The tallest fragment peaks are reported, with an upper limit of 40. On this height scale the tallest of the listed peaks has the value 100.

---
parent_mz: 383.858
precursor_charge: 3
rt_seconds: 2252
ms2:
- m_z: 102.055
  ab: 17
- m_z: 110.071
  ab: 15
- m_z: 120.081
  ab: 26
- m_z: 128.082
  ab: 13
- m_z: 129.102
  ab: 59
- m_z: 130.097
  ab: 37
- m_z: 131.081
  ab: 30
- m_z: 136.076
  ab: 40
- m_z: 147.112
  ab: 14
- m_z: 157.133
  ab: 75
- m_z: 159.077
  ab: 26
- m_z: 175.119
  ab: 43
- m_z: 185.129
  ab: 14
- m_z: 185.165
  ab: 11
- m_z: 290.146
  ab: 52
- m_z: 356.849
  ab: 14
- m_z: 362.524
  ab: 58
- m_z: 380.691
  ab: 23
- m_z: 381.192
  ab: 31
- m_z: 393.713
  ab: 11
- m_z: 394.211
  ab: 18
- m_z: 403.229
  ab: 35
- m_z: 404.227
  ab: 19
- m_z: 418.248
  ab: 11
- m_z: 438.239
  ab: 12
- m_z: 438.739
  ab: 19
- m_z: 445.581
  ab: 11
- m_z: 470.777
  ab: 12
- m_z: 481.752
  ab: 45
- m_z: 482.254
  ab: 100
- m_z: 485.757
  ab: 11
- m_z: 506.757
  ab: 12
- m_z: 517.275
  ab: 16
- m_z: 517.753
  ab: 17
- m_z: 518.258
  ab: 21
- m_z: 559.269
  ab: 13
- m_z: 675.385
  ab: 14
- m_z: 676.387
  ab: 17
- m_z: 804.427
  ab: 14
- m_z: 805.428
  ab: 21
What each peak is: 175.119 y1, 290.146 y2, 403.229 y3, 517.275 y4, 518.258 b4, 362.524 prec-CH4SO+++, 102.055 Imm-E
Peptide call: M[Oxidation]EKIDNLDR
How sure: 99%
Mods: oxidation on M1
Formula: C46H80N14O18S
Intensity explained: 23%
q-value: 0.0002
Precursor neutral mass: 1148.552 Da
Residues the ladder does not order: M1-I4

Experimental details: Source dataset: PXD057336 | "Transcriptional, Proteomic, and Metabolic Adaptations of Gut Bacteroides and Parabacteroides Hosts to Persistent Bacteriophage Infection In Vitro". Cleavage enzyme: trypsin. Instrument used: Orbitrap Exploris 480. Fragmentation used: HCD.